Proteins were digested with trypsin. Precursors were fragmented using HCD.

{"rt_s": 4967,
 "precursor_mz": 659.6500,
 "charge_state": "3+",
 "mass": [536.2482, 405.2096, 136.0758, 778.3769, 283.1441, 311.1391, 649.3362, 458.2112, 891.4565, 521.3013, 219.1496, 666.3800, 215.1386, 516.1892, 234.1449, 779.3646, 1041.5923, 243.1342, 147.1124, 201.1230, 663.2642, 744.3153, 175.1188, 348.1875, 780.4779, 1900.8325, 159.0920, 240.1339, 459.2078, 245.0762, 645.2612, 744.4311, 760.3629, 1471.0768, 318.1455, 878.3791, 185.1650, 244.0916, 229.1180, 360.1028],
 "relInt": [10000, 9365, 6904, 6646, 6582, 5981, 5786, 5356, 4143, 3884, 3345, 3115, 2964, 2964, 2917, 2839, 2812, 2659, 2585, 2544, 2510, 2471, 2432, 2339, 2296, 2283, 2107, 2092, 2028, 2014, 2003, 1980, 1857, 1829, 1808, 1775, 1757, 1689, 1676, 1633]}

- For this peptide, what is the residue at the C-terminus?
  Lysine, i.e. K.

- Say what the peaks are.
  y1 147.1124 | y2 234.1449 | y3 348.1875 | y4 405.2096 | y5 536.2482 | y6 649.3362 | y7 778.3769 | y8 891.4565 | y14++ 760.3629 | b2 311.1391 | b3 458.2112 | a2 283.1441 | int DL-CO 201.1230 | int LE-CO 215.1386 | int DL 229.1180 | int LE 243.1342 | int DE 245.0762 | int DED 360.1028 | immonium Y 136.0758

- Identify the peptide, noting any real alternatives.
  1. FYFVGDEDLLEIMGNSK - 99%

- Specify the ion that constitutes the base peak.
  m/z 536.2482 is labelled y5, which refers to the last 5 residues (MGNSK), charge 1+.

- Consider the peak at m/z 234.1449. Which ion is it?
  The signal at m/z 234.1449 is annotated y2: the last 2 residues (SK), charge 1+.

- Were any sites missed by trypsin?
  No, none.